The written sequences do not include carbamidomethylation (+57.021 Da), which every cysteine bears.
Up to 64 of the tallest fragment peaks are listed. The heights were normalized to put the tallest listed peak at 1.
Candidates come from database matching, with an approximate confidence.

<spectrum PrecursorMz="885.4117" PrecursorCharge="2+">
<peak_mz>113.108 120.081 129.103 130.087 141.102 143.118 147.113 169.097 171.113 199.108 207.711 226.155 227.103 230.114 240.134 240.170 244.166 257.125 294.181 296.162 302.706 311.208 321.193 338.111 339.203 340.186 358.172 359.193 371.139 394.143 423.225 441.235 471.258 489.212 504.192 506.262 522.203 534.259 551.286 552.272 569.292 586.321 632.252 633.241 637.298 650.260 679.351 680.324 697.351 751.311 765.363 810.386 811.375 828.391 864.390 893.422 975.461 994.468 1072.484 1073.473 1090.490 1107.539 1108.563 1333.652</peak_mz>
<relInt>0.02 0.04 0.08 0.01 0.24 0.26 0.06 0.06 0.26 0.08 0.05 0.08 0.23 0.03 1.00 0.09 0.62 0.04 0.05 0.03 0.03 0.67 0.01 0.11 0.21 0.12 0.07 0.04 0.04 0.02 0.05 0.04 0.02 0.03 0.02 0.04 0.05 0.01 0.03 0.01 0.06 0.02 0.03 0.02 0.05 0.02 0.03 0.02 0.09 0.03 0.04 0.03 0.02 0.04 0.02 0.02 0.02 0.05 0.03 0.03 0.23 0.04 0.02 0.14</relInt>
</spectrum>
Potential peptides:
1. AVS(ph)VPELTQQMFDPK (confidence 0.99)
Mods: phosphorylation on S3 | Monoisotopic mass: 1768.8107 Da | Precursor mass error: -1.0 ppm | Explained intensity: 66% | Bond coverage: 11 of 14 | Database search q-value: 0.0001 | Order taken from the database: A1-V2, P5-L7
Peak identities: imm(F) 120.081, y1-H2O+ 129.103, y1-NH3+ 130.087, a2+ 143.118, y1+ 147.113, b2+ 171.113, internal-PE-CO 199.108, y2-H2O+ 226.155, internal-PE 227.103, internal-TQ 230.114, b3-H3PO4+ 240.134, y2+ 244.166, internal-QQ 257.125, b3+ 338.111, b4-H3PO4+ 339.203, internal-PEL 340.186, internal-TQQ 358.172, y3+ 359.193, internal-MFD 394.143, internal-PELT 441.235, internal-LTQQ 471.258, internal-TQQM 489.212, y4+ 506.262, internal-QMFD 522.203, internal-PELTQ 569.292, y5+ 637.298, internal-PELTQQ 697.351, y6+ 765.363, y7+ 893.422, y8+ 994.468, y11+ 1333.652

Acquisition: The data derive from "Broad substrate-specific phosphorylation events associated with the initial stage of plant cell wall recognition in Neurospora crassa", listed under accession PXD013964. Sample source (organism): Neurospora crassa. Digested with trypsin. Recorded on Q Exactive.